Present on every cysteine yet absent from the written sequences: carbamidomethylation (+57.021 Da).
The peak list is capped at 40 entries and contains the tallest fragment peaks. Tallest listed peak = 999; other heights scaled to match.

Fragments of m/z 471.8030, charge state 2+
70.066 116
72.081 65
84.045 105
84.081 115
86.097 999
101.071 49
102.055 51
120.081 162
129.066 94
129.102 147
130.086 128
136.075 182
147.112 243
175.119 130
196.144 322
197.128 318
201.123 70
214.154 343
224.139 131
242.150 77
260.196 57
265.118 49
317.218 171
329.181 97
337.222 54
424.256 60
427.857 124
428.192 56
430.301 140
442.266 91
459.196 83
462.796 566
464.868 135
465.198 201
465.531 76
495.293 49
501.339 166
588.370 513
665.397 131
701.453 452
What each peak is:
147.112 → y1+ +K
260.196 → y2+ +I
317.218 → y3+ +G
430.301 → y4+ +L
501.339 → y5+ +A
588.370 → y6+ +S
701.453 → y7+ +L
242.150 → b2+ +QI
442.266 → b4+ +LS
129.102 → y1-H2O+
130.086 → y1-NH3+
224.139 → b2-H2O+
337.222 → b3-H2O+
424.256 → b4-H2O+
495.293 → b5-H2O+
665.397 → b7-H2O+
101.071 → a1+
214.154 → a2+
462.796 → precursor-H2O++
201.123 → internal LS
329.181 → internal SALG
84.045 → imm. Q-NH3
84.081 → imm. K-NH3
86.097 → imm. L/I
Match: QILSALGIK [0.99]
Calculated monoisotopic mass: 941.5910 Da
Matched intensity: 70%
Cleavages seen: 7 of 8
Source protein: Chorismate synthase (aroC, A0ABM5LY20)

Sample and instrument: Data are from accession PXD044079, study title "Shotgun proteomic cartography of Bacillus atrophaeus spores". organism=Bacillus atrophaeus ATCC 9372. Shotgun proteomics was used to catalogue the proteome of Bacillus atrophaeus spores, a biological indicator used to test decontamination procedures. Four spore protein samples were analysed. Recorded for this sample: strain: ATCC 9372; material: spores; extract: SDS-PAGE single band, trypsin digest. For digestion, trypsin was used. MS instrument: Q Exactive HF.